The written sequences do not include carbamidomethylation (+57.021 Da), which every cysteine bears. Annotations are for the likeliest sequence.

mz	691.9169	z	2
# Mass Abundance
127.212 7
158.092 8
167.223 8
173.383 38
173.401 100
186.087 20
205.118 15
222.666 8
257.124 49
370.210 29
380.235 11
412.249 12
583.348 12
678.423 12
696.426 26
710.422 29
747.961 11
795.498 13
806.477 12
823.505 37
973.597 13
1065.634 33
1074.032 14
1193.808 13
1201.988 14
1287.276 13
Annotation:
| m/z | ion |
|---|---|
| 205.118 | y2 |
| 186.087 | b2 |
| 257.124 | b3 |
| 370.210 | b4 |
| 710.422 | b8 |
| 823.505 | b9 |
| 1065.634 | b11 |
| 806.477 | b9-NH3 |
| 158.092 | a2 |
Shortlist: {"NAAILGGLLLEIVS": 0.99}
Modifications: none
Formula: C63H111N15O19
Calculated monoisotopic mass: 1381.8181 Da
Precursor mass error: +0.9 ppm
Bond coverage: 7 of 13
Protein match: DoxX (FEAC_11820, A0A0D8FVA8)
Location: 96-109
Species: Ferrimicrobium acidiphilum
Measured neutral mass: 1381.819 Da
Order not fixed by the main ion series: N1-A2, L5-L8, L10-E11, V13-S14

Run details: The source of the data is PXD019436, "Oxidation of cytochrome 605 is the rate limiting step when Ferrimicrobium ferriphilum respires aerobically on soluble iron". Source organism: Ferrimicrobium acidiphilum DSM 19497. Digestion protease: trypsin. Instrument used: Orbitrap Fusion. Fragmentation used: HCD.